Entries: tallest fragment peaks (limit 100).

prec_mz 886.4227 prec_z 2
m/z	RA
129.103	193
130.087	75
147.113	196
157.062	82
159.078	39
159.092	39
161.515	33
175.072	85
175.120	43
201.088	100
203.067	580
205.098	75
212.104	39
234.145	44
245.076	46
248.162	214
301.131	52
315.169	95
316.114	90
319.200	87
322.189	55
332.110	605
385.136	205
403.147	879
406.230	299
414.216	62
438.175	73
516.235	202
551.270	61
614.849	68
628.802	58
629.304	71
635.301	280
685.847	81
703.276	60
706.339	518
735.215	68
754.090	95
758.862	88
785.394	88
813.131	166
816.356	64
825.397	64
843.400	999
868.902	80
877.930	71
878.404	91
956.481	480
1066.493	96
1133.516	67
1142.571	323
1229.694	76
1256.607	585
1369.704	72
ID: SDEAINWLHANDSATK
Match confidence: 99%
Modifications: none | Matched intensity: 84% | Backbone bonds with an ion: 13 of 15 | Protein's organism: Dictyostelium discoideum
Labelled peaks:
mz,ion
147.113,y1
248.162,y2
319.200,y3
406.230,y4
635.301,y6
706.339,y7
843.400,y8
956.481,y9
1142.571,y10
1256.607,y11
628.802,y11^2+
1369.704,y12
785.394,y14^2+
203.067,b2
332.110,b3
403.147,b4
516.235,b5
816.356,b7
1066.493,b9
129.103,y1-H2O
130.087,y1-NH3
825.397,y8-H2O
385.136,b4-H2O
175.072,a2
159.078,internal SA
201.088,internal EA
245.076,internal DE
301.131,internal NW
316.114,internal DEA
322.189,internal LHA
414.216,internal INW
438.175,internal HAND
159.092,Imm-W
629.304,y11^2+ isotope

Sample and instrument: Sample organism: Dictyostelium discoideum. The sample was digested using trypsin. Instrument used: Q Exactive. Fragmentation used: HCD.